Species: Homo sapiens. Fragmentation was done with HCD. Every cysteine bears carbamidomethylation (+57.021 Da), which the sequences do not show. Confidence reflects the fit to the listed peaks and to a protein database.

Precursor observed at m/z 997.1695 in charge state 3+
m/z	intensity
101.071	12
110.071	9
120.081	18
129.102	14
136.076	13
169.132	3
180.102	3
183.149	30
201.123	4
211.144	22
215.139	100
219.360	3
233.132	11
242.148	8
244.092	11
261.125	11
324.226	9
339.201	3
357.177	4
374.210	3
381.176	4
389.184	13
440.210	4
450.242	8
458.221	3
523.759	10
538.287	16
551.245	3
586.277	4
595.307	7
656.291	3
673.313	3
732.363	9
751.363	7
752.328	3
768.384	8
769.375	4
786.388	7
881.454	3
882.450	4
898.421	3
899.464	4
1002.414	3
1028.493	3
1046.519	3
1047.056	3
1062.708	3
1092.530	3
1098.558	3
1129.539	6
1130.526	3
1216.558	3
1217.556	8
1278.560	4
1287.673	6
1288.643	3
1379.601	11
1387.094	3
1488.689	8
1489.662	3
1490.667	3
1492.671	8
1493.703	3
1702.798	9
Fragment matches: 215.14: y2 | 183.15: PI-CO internal | 211.14: PI internal | 120.08: imm F | 538.29: y5 | 136.08: imm Y | 389.18: M(+15.99)IQ internal | 101.07: a1 | 233.13: IM(+15.99)-CO internal | 1379.60: y12 | 244.09: b2 | 261.13: IM(+15.99) internal | 732.36: y7 | 324.23: PIL internal | 110.07: imm H | 768.38: b7-H2O | 242.15: IQ internal | 595.31: y6 | 786.39: b7 | 1287.67: b11 | 1129.54: y10 | 882.45: b8-NH3 | 586.28: b5 | 357.18: b3 | 769.38: b7-NH3 | 381.18: GPPE internal | 440.21: b4-H2O | 201.12: SL internal | 1046.52: b9 | 339.20: IQP internal | 458.22: b4 | 1028.49: b9-H2O | 1216.56: y11 | 374.21: LIM(+15.99) internal | 656.29: b6-NH3 | 673.31: b6
Match: QDLTQSLIM(+15.99)IQPILYSYSFHGPPEPV (firm)
PTMs: oxidation on M9
Bonds covered: 15 of 25
Source protein: Protein transport protein Sec23B (SEC23B, Q15437)
Protein positions: 612-637
Protein's organism: Homo sapiens
Measured neutral mass: 2988.487 Da